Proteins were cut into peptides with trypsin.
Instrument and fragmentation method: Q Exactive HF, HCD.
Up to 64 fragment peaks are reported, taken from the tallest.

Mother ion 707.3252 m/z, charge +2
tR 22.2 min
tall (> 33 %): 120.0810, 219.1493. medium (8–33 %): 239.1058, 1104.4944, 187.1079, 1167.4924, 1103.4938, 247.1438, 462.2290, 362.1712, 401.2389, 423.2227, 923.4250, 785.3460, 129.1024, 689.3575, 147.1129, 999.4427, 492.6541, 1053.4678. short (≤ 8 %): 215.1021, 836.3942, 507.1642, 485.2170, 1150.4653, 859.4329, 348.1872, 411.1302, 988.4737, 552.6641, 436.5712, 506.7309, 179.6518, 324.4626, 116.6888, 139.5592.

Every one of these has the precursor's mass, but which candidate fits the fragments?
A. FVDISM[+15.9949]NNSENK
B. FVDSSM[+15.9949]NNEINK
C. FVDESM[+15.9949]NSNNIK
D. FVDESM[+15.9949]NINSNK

D, peptide FVDESM[+15.9949]NINSNK. Matched b and y ions by option: 4 for A, 4 for B, 7 for C and 9 for D.

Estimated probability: 0.90
Peak identities: [(120.08, "imm. F"), (129.10, "y1-H2O"), (147.11, "y1"), (187.11, "internal VD-CO"), (215.10, "internal VD"), (219.15, "a2"), (247.14, "b2"), (348.19, "y3"), (362.17, "b3"), (462.23, "y4"), (689.36, "y6"), (836.39, "y7"), (923.43, "y8"), (988.47, "y9-CH4SO"), (1103.49, "y10-CH4SO"), (1104.49, "y10-CH4SO M+1"), (1150.47, "y10-NH3"), (1167.49, "y10")]